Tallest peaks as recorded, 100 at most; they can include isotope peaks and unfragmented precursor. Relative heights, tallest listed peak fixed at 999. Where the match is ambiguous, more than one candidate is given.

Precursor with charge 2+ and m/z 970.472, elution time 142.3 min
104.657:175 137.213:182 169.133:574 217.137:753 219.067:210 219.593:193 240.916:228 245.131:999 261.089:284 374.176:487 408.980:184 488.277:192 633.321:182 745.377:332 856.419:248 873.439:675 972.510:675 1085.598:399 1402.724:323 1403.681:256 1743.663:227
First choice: LMEYGNM(+15.99)LVQEQQNVK
Estimated confidence: 0.95
Chemical formula: C82H134N22O28S2 | Explained intensity: 68% | Bond coverage: 8 of 15 | Species: Physcomitrium patens | Observed mass: 1938.929 Da | Stretches of unproven order: L1-M2, G5-M7, E11-Q12, Q13-K16
Peak assignments:
m/z 217.137: a(2)
m/z 245.131: b(2)
m/z 261.089: internal ME
m/z 374.176: b(3)
m/z 488.277: y(4)
m/z 745.377: y(6)
m/z 856.419: y(7)-17
m/z 873.439: y(7)
m/z 972.510: y(8)
m/z 1085.598: y(9)
m/z 1403.681: y(12)

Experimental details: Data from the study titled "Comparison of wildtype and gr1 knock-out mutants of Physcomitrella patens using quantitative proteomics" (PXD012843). The material is from Physcomitrium patens. Experimental condition: material: protonema; treatment: low light; mixed genotypes: wild type background (plastid roGFP2 sensor line) and gr1 knockout. The proteins were cleaved with trypsin. Instrument: Q Exactive (fragmentation by HCD).